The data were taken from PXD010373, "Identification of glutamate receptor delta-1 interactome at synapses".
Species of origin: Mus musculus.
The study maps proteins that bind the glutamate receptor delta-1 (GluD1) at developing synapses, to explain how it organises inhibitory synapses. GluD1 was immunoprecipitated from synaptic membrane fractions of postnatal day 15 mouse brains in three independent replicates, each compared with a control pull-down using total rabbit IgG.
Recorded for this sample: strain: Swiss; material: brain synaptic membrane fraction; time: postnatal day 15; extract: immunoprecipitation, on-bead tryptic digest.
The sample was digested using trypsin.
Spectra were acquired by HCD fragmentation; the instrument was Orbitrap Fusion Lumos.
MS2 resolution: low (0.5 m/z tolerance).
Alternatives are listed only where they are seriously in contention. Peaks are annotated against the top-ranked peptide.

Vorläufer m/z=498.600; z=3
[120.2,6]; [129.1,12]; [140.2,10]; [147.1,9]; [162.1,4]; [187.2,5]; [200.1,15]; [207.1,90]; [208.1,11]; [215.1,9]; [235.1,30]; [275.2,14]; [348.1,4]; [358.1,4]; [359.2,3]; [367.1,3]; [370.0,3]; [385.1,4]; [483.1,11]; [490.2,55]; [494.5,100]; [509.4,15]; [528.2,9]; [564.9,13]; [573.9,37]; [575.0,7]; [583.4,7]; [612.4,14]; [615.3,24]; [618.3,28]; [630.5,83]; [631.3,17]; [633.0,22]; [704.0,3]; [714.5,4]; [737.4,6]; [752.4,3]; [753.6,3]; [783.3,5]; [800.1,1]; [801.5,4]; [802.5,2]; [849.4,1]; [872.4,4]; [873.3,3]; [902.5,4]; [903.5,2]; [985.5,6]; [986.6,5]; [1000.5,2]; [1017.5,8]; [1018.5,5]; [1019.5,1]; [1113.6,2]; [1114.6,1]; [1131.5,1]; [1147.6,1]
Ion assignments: [(147.1, "y1"), (275.2, "y2"), (615.3, "y5"), (714.5, "y6"), (801.5, "y7"), (902.5, "y8"), (1017.5, "y9"), (509.4, "y9²⁺"), (573.9, "y10²⁺"), (630.5, "y11²⁺"), (704.0, "y12²⁺"), (235.1, "b2"), (348.1, "b3"), (129.1, "y1-H2O"), (564.9, "y10-H2O²⁺"), (207.1, "a2"), (120.2, "immonium F"), (802.5, "y7 isotope"), (903.5, "y8 isotope"), (1018.5, "y9 isotope")]
Call: SFLEDTSVPKDKK [99%]
Matched intensity: 49%
Source protein: Rab-like protein 6 (Rabl6, Q5U3K5)
Residues: 414-426
Species: Mus musculus
Measured neutral mass: 1492.778 Da